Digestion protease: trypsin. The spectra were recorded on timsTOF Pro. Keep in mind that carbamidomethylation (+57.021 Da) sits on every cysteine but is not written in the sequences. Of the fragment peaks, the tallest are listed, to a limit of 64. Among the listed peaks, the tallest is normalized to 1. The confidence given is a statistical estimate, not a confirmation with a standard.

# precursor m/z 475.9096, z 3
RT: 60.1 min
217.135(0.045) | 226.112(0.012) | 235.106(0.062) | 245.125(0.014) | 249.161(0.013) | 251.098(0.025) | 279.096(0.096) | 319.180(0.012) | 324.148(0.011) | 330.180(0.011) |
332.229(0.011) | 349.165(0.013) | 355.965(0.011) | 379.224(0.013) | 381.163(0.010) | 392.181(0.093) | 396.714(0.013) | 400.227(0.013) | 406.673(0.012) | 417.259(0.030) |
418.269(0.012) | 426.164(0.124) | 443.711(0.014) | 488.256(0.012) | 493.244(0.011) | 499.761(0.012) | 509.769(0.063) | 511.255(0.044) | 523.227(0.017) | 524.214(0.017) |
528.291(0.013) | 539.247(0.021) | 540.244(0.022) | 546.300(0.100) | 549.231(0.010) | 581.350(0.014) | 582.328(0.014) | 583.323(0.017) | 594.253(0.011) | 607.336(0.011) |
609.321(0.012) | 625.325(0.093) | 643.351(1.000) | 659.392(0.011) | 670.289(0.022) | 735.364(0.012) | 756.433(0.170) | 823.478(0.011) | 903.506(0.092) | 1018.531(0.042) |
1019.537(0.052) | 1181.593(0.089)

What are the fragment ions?
  417.259 y3 +NKR
  546.300 y4 +E
  643.351 y5 +P
  756.433 y6 +L
  903.506 y7 +F
  1018.531 y8 +D
  509.769 y8++
  1181.593 y9 +Y
  523.227 b4
  670.289 b5 +F
  400.227 y3-NH3
  528.291 y4-H2O
  217.135 a2
  279.096 internal-YD
  392.181 internal-LYD
  426.164 internal-YDF
  539.247 internal-LYDF
  1019.537 y8 isotope

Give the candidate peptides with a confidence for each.
MLYDFLPENKR (confidence 99%)

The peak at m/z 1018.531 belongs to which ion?
At m/z 1018.531: y8, corresponding to the last 8 residues (DFLPENKR), charge 1+.

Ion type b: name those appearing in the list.
b4 and b5.

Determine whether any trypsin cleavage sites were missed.
The number of missed sites is 1: after K10.